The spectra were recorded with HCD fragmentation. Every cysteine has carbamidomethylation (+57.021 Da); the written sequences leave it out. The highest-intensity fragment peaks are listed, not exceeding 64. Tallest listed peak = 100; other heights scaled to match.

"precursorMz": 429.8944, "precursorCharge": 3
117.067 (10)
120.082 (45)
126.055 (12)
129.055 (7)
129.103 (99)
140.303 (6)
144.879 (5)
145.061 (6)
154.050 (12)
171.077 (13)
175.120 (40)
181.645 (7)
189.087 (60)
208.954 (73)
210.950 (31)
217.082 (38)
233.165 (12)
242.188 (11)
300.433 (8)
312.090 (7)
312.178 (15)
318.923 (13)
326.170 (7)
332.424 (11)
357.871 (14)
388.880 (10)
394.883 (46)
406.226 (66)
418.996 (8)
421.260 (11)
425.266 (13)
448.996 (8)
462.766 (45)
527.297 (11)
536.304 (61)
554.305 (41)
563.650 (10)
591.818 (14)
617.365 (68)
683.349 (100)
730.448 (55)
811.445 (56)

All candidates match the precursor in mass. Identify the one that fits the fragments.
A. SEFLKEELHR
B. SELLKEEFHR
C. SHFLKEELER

A fits best.

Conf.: high, 99%
Fragment matches: y1 175.120; y2 312.178; y3 425.266; y4 554.305; y5 683.349; y6 811.445; y6(2+) 406.226; y7(2+) 462.766; y8(2+) 536.304; y8(3+) 357.871; b2 217.082; y8-H2O(2+) 527.297; y9-H2O(2+) 591.818; a2 189.087; int(LK) 242.188; imm F 120.082